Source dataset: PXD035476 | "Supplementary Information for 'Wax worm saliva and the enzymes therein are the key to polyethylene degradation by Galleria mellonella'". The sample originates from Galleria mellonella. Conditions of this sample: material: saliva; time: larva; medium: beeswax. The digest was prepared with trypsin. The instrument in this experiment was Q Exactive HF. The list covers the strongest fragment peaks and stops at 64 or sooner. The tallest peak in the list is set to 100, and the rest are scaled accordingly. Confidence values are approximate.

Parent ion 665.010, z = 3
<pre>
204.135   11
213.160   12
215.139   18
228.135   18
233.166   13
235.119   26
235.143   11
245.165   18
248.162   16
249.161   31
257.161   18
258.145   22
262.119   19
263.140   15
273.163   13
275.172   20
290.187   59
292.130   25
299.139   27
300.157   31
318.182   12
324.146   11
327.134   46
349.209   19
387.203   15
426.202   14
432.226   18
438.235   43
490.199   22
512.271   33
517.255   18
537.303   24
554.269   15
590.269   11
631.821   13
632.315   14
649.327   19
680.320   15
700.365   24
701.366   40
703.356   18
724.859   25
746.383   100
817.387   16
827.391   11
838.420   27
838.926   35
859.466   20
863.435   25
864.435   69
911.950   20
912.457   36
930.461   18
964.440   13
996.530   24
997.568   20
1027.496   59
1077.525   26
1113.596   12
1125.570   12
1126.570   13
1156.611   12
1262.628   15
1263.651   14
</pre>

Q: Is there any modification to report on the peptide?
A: Yes, list carbamidomethylation on the N-terminus.

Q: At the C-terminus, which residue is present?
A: Lysine, K.

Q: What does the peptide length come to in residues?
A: Residues: 15.

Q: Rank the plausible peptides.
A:
#1 [+57.0215]-LFNLWHEHLPHYTTK	85%

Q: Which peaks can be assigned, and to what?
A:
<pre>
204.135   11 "n/a"
213.160   12 "n/a"
215.139   18 "n/a"
228.135   18 "n/a"
233.166   13 "n/a"
235.119   26 "n/a"
235.143   11 "n/a"
245.165   18 "n/a"
248.162   16 "y2"
249.161   31 "n/a"
257.161   18 "n/a"
258.145   22 "n/a"
262.119   19 "n/a"
263.140   15 "n/a"
273.163   13 "n/a"
275.172   20 "n/a"
290.187   59 "a2"
292.130   25 "n/a"
299.139   27 "n/a"
300.157   31 "n/a"
318.182   12 "b2"
324.146   11 "n/a"
327.134   46 "n/a"
349.209   19 "y3"
387.203   15 "n/a"
426.202   14 "n/a"
432.226   18 "b3"
438.235   43 "n/a"
490.199   22 "n/a"
512.271   33 "y4"
517.255   18 "int HEHL"
537.303   24 "n/a"
554.269   15 "n/a"
590.269   11 "n/a"
631.821   13 "y10++"
632.315   14 "n/a"
649.327   19 "y5"
680.320   15 "n/a"
700.365   24 "n/a"
701.366   40 "n/a"
703.356   18 "n/a"
724.859   25 "y11++"
746.383   100 "y6"
817.387   16 "n/a"
827.391   11 "n/a"
838.420   27 "y13++"
838.926   35 "y13++ isotope"
859.466   20 "y7"
863.435   25 "n/a"
864.435   69 "b13-H2O++"
911.950   20 "y14++"
912.457   36 "y14++ isotope"
930.461   18 "n/a"
964.440   13 "n/a"
996.530   24 "y8"
997.568   20 "n/a"
1027.496   59 "n/a"
1077.525   26 "n/a"
1113.596   12 "n/a"
1125.570   12 "y9"
1126.570   13 "y9 isotope"
1156.611   12 "n/a"
1262.628   15 "y10"
1263.651   14 "n/a"
</pre>

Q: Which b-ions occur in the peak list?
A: b2 and b3.

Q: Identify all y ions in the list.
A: y2, y3, y4, y5, y6, y7, y8, y9, y10, y11, y13 and y14.

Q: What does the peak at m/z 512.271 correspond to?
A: m/z 512.271 is assigned as y4, that is, the last 4 residues (YTTK), charge 1+.